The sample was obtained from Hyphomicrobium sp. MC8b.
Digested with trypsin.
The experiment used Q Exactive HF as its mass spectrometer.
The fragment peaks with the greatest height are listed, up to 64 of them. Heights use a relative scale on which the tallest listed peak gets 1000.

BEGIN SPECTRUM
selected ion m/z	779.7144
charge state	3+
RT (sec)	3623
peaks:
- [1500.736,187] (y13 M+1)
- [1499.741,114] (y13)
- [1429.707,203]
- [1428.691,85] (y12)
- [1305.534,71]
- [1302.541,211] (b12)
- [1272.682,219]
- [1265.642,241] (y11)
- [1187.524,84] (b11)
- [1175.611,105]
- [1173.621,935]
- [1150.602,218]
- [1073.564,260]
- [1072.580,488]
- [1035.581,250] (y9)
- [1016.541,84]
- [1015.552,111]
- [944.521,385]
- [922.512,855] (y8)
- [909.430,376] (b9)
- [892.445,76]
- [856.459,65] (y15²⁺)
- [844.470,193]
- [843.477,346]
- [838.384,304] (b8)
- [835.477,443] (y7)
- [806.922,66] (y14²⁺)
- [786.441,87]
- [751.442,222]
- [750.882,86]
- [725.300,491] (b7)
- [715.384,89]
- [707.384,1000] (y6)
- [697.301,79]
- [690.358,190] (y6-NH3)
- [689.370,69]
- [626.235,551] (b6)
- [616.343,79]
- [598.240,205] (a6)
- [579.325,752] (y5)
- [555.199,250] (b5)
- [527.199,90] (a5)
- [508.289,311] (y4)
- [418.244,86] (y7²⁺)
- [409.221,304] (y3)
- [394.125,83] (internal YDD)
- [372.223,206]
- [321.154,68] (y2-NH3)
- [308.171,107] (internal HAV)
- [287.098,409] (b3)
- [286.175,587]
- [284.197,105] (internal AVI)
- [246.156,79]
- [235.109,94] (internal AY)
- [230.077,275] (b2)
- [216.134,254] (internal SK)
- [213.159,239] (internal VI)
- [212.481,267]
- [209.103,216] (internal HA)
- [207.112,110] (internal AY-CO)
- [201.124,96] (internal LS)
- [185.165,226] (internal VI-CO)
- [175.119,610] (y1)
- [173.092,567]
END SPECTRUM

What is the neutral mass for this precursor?
2336.121 Da, i.e. (m/z − 1.00728) × 3.

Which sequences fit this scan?
* DNGMHAVIAYDDLSKQAVAYR (0.99)
Probable second peptide in the scan: TALVTGATGGLGAEIAR/2 at m/z 779.44, with b2 173.092, y2 246.156, b3 286.175, y6 616.343, y10 944.521, y11 1015.552, y12 1072.580, y13 1173.621